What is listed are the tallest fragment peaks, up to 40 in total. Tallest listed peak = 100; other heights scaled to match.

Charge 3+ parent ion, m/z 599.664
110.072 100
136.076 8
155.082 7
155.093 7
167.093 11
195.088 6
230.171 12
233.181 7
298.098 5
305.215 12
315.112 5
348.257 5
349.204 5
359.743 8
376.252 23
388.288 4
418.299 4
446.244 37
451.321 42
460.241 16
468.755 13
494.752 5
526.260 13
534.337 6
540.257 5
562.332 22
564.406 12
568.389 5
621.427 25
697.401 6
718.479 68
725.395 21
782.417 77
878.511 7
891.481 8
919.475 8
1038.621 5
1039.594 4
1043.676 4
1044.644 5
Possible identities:
  (+304.21)-AWYGHC(+57.02)PGLK(+304.21) | 99%
Molecular formula: C71[13C]14H127N17[15N]4O19S; Monoisotopic mass: 1795.9689 Da; Intensity explained: 80%; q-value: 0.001; Protein match: Pyruvate dehydrogenase E1 component subunit beta, mitochondrial (PDHB, P11177); Position in protein: 164-173; Taxon: Homo sapiens; Measured neutral mass: 1795.970 Da; Stretches of unproven order: none
Ion assignments:
110.072 100 immonium H
136.076 8 immonium Y
155.082 7 internal PG
155.093 7 ?
167.093 11 internal GH-CO
195.088 6 internal GH
230.171 12 ?
233.181 7 ?
298.098 5 internal HC(+57.02)
305.215 12 intact tag
315.112 5 internal C(+57.02)PG
348.257 5 a1
349.204 5 ?
359.743 8 y4(2+)
376.252 23 b1
388.288 4 ?
418.299 4 ?
446.244 37 ?
451.321 42 y1
460.241 16 b5(2+)
468.755 13 ?
494.752 5 ?
526.260 13 ?
534.337 6 a2
540.257 5 b6(2+)
562.332 22 b2
564.406 12 y2
568.389 5 ?
621.427 25 y3
697.401 6 a3
718.479 68 y4
725.395 21 b3
782.417 77 b4
878.511 7 y5
891.481 8 a5
919.475 8 b5
1038.621 5 ?
1039.594 4 ?
1043.676 4 ?
1044.644 5 ?

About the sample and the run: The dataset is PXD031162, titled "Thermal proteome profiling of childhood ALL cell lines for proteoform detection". Source species: Homo sapiens. Conditions of this sample: material: cells; health: childhood B cell precursor acute lymphoblastic leukemia; extract: soluble protein after heat treatment; fraction: 56. Protease for the digest: trypsin. The instrument was Q Exactive HF, and the fragmentation method was HCD.